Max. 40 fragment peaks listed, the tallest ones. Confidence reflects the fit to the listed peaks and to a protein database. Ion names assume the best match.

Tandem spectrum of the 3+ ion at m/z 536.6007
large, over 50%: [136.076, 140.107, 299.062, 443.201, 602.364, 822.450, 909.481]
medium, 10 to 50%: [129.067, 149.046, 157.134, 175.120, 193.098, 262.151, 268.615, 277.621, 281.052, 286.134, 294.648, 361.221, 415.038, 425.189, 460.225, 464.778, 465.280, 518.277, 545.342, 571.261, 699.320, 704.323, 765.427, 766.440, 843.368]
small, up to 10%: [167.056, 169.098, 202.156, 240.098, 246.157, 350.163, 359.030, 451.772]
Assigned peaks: 136.076 is immonium Y, 175.120 is y1, 262.151 is y2, 277.621 is b6-NH3++, 286.134 is b6++, 350.163 is b7++, 361.221 is y3, 425.189 is b5-H2O, 443.201 is b5, 545.342 is y4, 571.261 is b6, 602.364 is y5, 699.320 is b7, 765.427 is y6, 822.450 is y7, 843.368 is b9, 909.481 is y8
Match: GRGGDQQSGYGK[Propionyl]VSR (0.90)
Monoisotopic mass: 1606.7812 Da
Intensity explained: 59%
Bonds covered: 10 of 14
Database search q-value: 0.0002
Source protein: Isoform 3 of Heterogeneous nuclear ribonucleoprotein D0 (HNRNPD, Q14103-3)
Location: 281-295
Precursor neutral mass: 1606.780 Da

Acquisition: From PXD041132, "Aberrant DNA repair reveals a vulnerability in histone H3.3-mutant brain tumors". Biological source: Homo sapiens. Conditions of this sample: strain: U2OS; material: cells (histone gel bands from total extract). Cleavage enzyme: trypsin. The mass spectrometer used was Q Exactive HF, with HCD as the fragmentation method.